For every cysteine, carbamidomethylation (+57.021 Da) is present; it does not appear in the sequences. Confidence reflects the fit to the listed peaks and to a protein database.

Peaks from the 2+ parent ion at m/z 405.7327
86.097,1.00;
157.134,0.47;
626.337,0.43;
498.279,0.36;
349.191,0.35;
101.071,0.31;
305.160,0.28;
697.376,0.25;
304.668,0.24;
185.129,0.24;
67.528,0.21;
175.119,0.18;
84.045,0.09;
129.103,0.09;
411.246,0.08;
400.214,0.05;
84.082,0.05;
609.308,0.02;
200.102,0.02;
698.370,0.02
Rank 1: LAQSHVR (0.99)
Calculated monoisotopic mass: 809.4508 Da
Mass error: +0.1 ppm
Protein match: Protein nucleotidyltransferase YdiU (ydiU, Q88CW2)
Protein's organism: Pseudomonas putida
Stretches of unproven order: H5-V6
Fragment annotation: 84.045 immonium Q-NH3 | 86.097 immonium L/I | 101.071 immonium Q | 157.134 a2 | 175.119 y1 | 185.129 b2 | 200.102 internal-AQ | 304.668 y5-H2O^2 | 305.160 y5-NH3^2 | 349.191 y6^2 | 411.246 y3 | 498.279 y4 | 609.308 y5-NH3 | 626.337 y5 | 697.376 y6

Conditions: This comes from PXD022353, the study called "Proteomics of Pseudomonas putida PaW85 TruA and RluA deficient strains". The sample material stems from Pseudomonas putida KT2440. Recorded for this sample: strain: PaW85 (KT2440 isogenic); material: whole cells; genotype: wild type; medium: M9 glucose + casamino acids; time: mid-log phase. The peptides come from proteins digested with trypsin. What were the spectra measured on? LTQ Orbitrap XL.